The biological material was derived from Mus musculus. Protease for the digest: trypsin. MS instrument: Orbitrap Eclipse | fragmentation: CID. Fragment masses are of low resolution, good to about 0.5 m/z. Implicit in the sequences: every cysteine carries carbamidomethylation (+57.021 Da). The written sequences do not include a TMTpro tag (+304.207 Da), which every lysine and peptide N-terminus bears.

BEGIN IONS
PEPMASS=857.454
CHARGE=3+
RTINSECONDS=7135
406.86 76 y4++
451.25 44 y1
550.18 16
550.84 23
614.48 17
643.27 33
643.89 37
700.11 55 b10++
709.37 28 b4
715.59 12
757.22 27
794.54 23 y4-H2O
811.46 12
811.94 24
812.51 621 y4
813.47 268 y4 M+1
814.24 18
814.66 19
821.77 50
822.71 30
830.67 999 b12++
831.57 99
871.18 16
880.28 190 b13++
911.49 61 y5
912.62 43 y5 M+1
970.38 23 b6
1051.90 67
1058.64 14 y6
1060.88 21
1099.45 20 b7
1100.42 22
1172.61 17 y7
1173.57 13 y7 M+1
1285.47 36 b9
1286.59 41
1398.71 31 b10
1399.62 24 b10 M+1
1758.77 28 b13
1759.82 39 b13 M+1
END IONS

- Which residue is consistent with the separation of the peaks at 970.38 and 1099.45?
  The spacing of 129.07 matches glutamate (E), whose residue mass is 129.04.

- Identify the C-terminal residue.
  Lysine, K.

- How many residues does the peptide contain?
  Residues: 17.

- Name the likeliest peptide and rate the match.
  {"AFADFNEGEINFVPTYK": 0.99}

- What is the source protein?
  Inositol polyphosphate 5-phosphatase OCRL (Ocrl, Q6NVF0), residues 461 to 477.

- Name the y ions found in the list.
  y1, y4, y5, y6 and y7.

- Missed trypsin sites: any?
  It has none.